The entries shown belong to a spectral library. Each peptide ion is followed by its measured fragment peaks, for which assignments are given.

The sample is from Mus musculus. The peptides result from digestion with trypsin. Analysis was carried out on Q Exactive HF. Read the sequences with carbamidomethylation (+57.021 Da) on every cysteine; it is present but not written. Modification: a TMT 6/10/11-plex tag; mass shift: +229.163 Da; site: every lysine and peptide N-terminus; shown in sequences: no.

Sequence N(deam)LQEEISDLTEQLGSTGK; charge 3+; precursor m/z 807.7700
101.072:10 "Q immonium"
102.056:10 "E immonium"
110.072:40
115.087:10
120.081:36
136.076:10
169.097:7
175.119:5
183.149:5
188.160:8
197.129:7
198.124:8
211.144:7
212.103:9
215.140:8
226.119:46
230.170:100 "whole tag"
231.098:5
243.134:6
248.181:7
282.182:7
329.239:6
339.203:24
345.197:49 "b1+"
376.276:77 "y1+"
430.741:6
433.298:20 "y2+"
447.313:10
458.282:14 "b2+"
473.329:6
475.345:9
489.360:19
534.347:9 "y3+"
549.292:9
585.379:6
586.340:8 "b3+"
586.415:8
594.382:7
602.445:6
631.326:18
648.393:6
650.339:29
678.399:28 "y5+"
686.430:9
715.382:7 "b4+"
723.424:14
733.407:5
735.426:7
745.409:10
763.424:52
791.485:6 "y6+"
795.459:5
836.509:7
844.426:23 "b5+"
860.378:19
860.477:7
863.451:9
914.539:11
957.509:9 "b6+"
973.560:20
979.583:8
1042.601:12
1044.605:17
1159.572:12 "b8+"
Assignment confidence: firm, 99%

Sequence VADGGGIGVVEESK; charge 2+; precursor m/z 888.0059
110.072:1
136.076:1
173.150:6
175.119:1
175.157:4
176.160:6
186.153:4
188.160:8
214.258:3
226.119:1
229.168:3
230.170:100 "whole tag"
273.213:5
301.208:8
301.244:25 "a1+"
313.244:1
329.239:27 "b1+"
372.280:3 "a2+"
376.276:16 "y1+"
386.297:3
400.276:13 "b2+"
414.291:6
417.302:1
429.720:5
443.318:3
463.308:19 "y2+"
485.328:2
486.262:2
515.304:42 "b3+"
520.770:3
529.776:1
570.306:1
572.325:6 "b4+"
574.342:2 "y3-H2O+"
592.351:12 "y3+"
600.356:11
629.346:8 "b5+"
669.378:1
686.368:18 "b6+"
687.385:10
703.384:2 "y4-H2O+"
721.394:11 "y4+"
730.375:2
771.458:9 "a7+"
799.453:11 "b7+"
820.463:11 "y5+"
830.450:3
856.475:20 "b8+"
871.508:3
878.996:2 "precursor-H2O++"
919.531:4 "y6+"
927.551:7 "a9+"
955.544:11 "b9+"
976.554:14 "y7+"
1054.616:6 "b10+"
1089.632:2 "y8+"
1183.647:3 "b11+"
1203.676:3 "y10+"
1242.691:1 "y11-H2O+"
1260.700:10 "y11+"
1312.686:1 "b12+"
1446.759:4 "y13+"
1617.876:5
1620.875:4
Assignment confidence: firm, 99%

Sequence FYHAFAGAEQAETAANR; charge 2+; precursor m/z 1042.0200
110.072:23 "H immonium"
112.087:7 "R-NH3 immonium"
158.093:8 "y1-NH3+"
173.150:7
175.119:29 "y1+"
175.157:5
176.160:7
181.109:5 "int HA-CO"
186.153:5
188.160:8
200.104:4 "int QA"
201.087:4 "int AE"
209.104:11 "int HA"
229.167:4
230.170:100 "whole tag"
255.109:4
258.109:6 "int EQ"
272.136:10 "y2-NH3+"
273.135:5 "int YH-CO"
284.124:5
301.130:14 "int YH"
311.135:5 "int AEQ-H2O"
326.146:4
329.145:7 "int AEQ"
338.162:5
339.184:5
343.173:4 "y3-NH3+"
349.244:39 "a1+"
360.199:6 "y3+"
372.167:9 "int YHA"
374.703:6
376.233:4
377.239:91 "b1+"
431.237:10 "y4+"
448.237:5
512.266:12
512.308:28 "a2+"
532.285:23 "y5+"
540.303:61 "b2+"
547.786:6 "b8++"
612.309:9 "b9++"
649.367:30 "a3+"
661.328:4 "y6+"
676.332:7 "b10++"
677.362:50 "b3+"
711.855:4 "b11++"
720.404:7 "a4+"
732.365:6 "y7+"
748.400:31 "b4+"
860.424:12 "y8+"
867.472:7 "a5+"
895.468:14 "b5+"
966.508:7 "b6+"
989.465:4 "y9+"
1023.526:6 "b7+"
1060.503:4 "y10+"
1094.565:5 "b8+"
1117.525:17 "y11+"
1188.562:17 "y12+"
1335.630:21 "y13+"
1406.668:21 "y14+"
1543.728:10 "y15+"
1706.797:5 "y16+"
1925.896:5
Assignment confidence: firm, 99%

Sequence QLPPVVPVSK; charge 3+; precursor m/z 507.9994
110.072:2
120.081:6
136.076:7
169.134:32 "int PV-CO"
173.150:3
175.157:2
176.160:2
186.153:1
188.160:2
197.129:8 "int PV"
222.163:4
230.170:33 "whole tag"
236.160:3
247.197:3
266.187:2
284.687:9
294.182:4 "int PPV"
302.561:1
329.239:2
330.217:2 "y4++"
330.236:9 "a1+"
343.254:6
358.229:55 "b1+"
365.256:2
376.276:16 "y1+"
393.249:2 "int PPVV"
414.292:2
442.322:2
443.318:11 "a2+"
445.298:2 "y2-H2O+"
458.281:2
459.313:2
462.306:1
463.308:61 "y2+"
465.785:3
470.311:2
471.313:100 "b2+"
490.320:1
523.313:1
524.375:2
527.376:1
543.372:2
544.370:2 "y3-H2O+"
562.377:23 "y3+"
568.366:8 "b3+"
569.353:2
582.345:1
582.848:1
587.328:1
641.414:1 "y4-H2O+"
659.430:33 "y4+"
736.493:9 "a5+"
755.448:1
756.452:2
764.488:12 "b5+"
789.384:9
863.557:2 "b6+"
Assignment confidence: firm, 99%